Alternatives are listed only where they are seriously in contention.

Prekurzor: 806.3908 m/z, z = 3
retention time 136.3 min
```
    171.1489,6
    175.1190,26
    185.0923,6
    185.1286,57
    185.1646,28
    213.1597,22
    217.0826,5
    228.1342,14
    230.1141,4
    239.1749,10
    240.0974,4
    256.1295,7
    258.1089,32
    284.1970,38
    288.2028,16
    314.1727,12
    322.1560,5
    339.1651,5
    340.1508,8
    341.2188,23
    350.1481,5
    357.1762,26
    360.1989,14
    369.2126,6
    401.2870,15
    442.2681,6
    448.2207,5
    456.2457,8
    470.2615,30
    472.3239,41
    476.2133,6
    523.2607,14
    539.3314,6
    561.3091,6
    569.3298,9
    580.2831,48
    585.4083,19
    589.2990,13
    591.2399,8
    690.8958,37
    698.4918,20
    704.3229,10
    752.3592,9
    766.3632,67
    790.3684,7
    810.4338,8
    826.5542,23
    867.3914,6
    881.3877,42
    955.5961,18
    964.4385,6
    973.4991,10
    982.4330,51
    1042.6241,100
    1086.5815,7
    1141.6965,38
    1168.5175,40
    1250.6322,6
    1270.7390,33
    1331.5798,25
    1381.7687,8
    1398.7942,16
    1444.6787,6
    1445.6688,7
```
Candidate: AIVVDPSAGYLYWTDWGYNAR
Assignment confidence: very strong, 99%
Competing matches: none in contention
Molecular formula: C114H157N27O32
Mass error: +0.7 ppm
Intensity explained: 40%
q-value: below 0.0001
Protein: EGF-like domain-containing protein (NEMVEDRAFT_v1g60176, A7RXU8)
Taxon: Nematostella vectensis
Stretches of unproven order: A1-I2, V4-G9, N19-A20
Ions assigned:
y1 175.1190
b2 185.1286
int. PSA 256.1295
b3 284.1970
int. VVD 314.1727
y3 360.1989
int. PSAGY 476.2133
y4 523.2607
y5 580.2831
int. PSAGYL 589.2990
y6 766.3632
b9 810.4338
y7 881.3877
b10 973.4991
y8 982.4330
b11 1086.5815
y9 1168.5175
y10 1331.5798
Likely interfering peptide: IVQEVSEQLIALLR, 2+, precursor 805.98. Ions: b2 213.1597, y2 288.2028, b3 341.2188, y3 401.2870, b4 470.2615, y4 472.3239, b5 569.3298, y5 585.4083, y6 698.4918, y7 826.5542, y8 955.5961, y9 1042.6241, y10 1141.6965, y11 1270.7390, y12 1398.7942

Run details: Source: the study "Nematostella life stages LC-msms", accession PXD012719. Source species: Nematostella vectensis. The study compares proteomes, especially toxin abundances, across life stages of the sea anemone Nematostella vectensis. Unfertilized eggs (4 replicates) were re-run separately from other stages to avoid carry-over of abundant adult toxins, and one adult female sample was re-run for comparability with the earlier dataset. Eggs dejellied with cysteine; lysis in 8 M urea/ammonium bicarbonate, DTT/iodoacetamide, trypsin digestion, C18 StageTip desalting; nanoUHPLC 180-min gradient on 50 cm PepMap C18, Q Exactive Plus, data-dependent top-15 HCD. The sample was digested using trypsin. Fragmented by HCD.